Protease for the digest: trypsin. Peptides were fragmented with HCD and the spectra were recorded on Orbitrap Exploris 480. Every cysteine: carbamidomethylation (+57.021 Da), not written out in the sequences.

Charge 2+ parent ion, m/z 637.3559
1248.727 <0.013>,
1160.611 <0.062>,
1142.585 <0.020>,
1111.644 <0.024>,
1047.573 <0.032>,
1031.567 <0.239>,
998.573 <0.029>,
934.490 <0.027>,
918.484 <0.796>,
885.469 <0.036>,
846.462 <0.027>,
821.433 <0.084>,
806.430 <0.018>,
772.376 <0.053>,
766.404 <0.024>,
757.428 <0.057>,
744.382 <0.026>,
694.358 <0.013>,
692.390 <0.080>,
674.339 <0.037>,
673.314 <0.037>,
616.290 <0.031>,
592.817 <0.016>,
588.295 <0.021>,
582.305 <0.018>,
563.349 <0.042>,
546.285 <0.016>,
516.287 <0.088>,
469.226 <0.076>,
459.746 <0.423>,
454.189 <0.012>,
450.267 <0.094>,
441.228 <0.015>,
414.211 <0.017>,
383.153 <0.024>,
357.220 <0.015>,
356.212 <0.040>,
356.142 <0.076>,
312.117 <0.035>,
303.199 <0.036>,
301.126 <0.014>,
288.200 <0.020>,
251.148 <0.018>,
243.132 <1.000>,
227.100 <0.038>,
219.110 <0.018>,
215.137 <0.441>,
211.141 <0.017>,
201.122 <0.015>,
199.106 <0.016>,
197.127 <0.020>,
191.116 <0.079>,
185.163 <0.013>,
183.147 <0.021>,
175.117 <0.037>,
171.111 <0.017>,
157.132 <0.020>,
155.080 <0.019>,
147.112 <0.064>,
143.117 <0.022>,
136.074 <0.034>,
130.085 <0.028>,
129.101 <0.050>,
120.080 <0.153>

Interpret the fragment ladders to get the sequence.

Given a precursor m/z of 637.3559 and a charge of 2+, the neutral mass equals 1272.697 Da.

y ladder from the C-terminus, baseline water + proton = 19.018:
y1 147.112: +128.094 = K
y(n) 303.199: +156.087 = a gap that fits R, or G + V (order open)
y(n) 450.267: +147.068 = F
y(n) 563.349: +113.082 = L/I
y(n) 692.390: +129.041 = E
y(n) 821.433: +129.043 = E
y(n) 918.484: +97.051 = P
y(n) 1031.567: +113.083 = L/I
y(n) 1160.611: +129.044 = E
Delta mass, final y ion to intact peptide (MH+): 113.09 = L/I

Take a proton (1.007) as the start and read the b series from the N-terminus:
b2 243.132: +242.125 = a gap that fits E + L/I, or K + N (order open)
b3 356.212: +113.080 = L/I
b5 582.305: +226.093 = a gap that fits E + P (order open)

Result: LELPEELF{156.087}K, incomplete where a mass is shown. I and L are not distinguished.

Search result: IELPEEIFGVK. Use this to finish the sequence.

156.087 Da is GV, whose residues add up to 156.090.
The whole peptide comes to 1272.697 Da, against 1272.697 measured.

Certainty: 99%
Fragment matches:
imm. F 120.080
y1-H2O 129.101
y1-NH3 130.085
y1 147.112
internal-LP-CO 183.147
internal-PE-CO 199.106
internal-LP 211.141
a2 215.137
internal-PE 227.100
b2 243.132
y3 303.199
internal-PEE 356.142
b3 356.212
y4 450.267
y8²⁺ 459.746
internal-ELPE 469.226
y9²⁺ 516.287
y5 563.349
b5 582.305
internal-PEEIF 616.290
internal-PEEIFG 673.314
y6 692.390
y7 821.433
y8 918.484
y9 1031.567
y10 1160.611